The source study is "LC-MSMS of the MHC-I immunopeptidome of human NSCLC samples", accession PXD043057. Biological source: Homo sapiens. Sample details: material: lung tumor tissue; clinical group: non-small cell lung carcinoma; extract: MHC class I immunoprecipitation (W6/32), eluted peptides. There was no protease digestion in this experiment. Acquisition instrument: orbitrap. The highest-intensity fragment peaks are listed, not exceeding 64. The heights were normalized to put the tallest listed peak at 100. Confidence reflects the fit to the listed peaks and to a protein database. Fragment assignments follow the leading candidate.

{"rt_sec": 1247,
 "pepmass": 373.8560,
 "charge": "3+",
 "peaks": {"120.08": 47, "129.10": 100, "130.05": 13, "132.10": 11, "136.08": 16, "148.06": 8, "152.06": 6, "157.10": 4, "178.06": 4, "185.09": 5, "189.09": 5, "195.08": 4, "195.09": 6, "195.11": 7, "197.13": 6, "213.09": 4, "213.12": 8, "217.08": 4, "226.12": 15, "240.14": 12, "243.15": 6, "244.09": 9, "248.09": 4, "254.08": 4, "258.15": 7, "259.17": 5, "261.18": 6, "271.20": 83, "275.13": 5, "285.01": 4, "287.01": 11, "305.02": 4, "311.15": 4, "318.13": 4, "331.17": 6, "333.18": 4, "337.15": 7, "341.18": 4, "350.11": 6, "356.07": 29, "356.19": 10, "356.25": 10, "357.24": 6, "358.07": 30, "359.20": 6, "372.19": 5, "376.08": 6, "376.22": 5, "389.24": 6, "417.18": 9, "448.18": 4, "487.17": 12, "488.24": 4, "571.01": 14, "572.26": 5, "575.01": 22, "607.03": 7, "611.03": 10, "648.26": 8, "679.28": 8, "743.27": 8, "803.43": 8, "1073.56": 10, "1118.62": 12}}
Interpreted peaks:
y1 132.10
y3 389.24
b2 258.15
b3 359.20
b4 488.24
y6-H2O^2 372.19
b2-H2O 240.14
b3-H2O 341.18
Candidate peptides: {"KETEENKEL": "90%"}
PTMs: none
Elemental formula: C46H78N12O20
Calculated mass: 1118.5455 Da
Precursor mass error: +0.6 ppm
Bond coverage: 5 of 8
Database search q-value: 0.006
Taxon: Homo sapiens
Neutral mass: 1118.546 Da
Residues the ladder does not order: K1-E2, E5-N6, K7-E8